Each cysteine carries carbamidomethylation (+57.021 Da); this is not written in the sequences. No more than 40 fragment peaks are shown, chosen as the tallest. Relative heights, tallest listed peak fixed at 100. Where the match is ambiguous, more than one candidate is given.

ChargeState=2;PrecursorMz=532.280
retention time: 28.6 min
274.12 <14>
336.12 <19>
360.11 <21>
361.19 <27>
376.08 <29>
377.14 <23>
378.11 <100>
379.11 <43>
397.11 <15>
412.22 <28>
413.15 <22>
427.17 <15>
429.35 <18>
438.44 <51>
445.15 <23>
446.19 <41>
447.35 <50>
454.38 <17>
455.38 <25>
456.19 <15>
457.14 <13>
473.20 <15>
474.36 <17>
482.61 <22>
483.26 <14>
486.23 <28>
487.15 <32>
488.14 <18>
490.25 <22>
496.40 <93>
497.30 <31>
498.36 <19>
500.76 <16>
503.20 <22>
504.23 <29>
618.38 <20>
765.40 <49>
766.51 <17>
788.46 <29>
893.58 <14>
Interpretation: VAQFQESVR
Certainty: firm, 99%
Modified residues: none; Monoisotopic mass: 1062.5458 Da; Matched intensity: 24%; Bond coverage: 6 of 8; From protein: GTP-binding elongation factor Tu family (TCDM_07197, V5BF52); Measured neutral mass: 1062.545 Da
Peak identities: 274.12 y2, 361.19 y3, 490.25 y4, 618.38 y5, 765.40 y6, 893.58 y7, 447.35 y7(2+), 446.19 b4, 473.20 y4-NH3, 766.51 y6 13C

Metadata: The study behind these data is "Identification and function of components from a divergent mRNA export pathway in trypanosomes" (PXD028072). Taxon: Trypanosoma cruzi Dm28c. Digestion was done with trypsin. Spectrometer: LTQ Orbitrap XL ETD. Fragments were measured at unit resolution, so match them within 0.5 m/z.